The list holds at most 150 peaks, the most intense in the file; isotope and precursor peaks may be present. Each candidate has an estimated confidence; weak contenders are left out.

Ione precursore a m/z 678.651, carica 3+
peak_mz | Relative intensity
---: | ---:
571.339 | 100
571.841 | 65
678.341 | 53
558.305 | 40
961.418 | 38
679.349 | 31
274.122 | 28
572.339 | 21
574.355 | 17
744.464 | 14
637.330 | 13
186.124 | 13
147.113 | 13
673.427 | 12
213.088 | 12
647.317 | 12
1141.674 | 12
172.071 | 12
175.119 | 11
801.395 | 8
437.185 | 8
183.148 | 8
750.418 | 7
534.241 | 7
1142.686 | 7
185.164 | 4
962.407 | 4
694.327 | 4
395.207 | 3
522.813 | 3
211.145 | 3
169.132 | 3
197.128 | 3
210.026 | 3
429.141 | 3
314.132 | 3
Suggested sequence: IC[+57.0215]YPIPDTLC[+57.0215]NEPWQK [0.99]
Formula: C91H136N22O27S2 | Calculated monoisotopic mass: 2032.9387 Da | Share of listed intensity explained: 26% | Bonds covered: 8 of 15 | Organism: Pseudomonas putida | Stretches of unproven order: I1-C2, P6-L9, N11-E12, P13-Q15
Ions assigned:
558.305	y4
961.418	y7
274.122	b2
147.113	y1
647.317	b5
801.395	y6
437.185	b3
534.241	b4
694.327	y11²⁺

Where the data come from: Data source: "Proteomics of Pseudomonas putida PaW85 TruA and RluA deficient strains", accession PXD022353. The analysed material came from Pseudomonas putida KT2440. The sample: strain: PaW85 (KT2440 isogenic); material: whole cells; genotype: rluA deletion; medium: M9 glucose + casamino acids; time: mid-log phase. Protease for the digest: trypsin. Spectra from LTQ Orbitrap XL.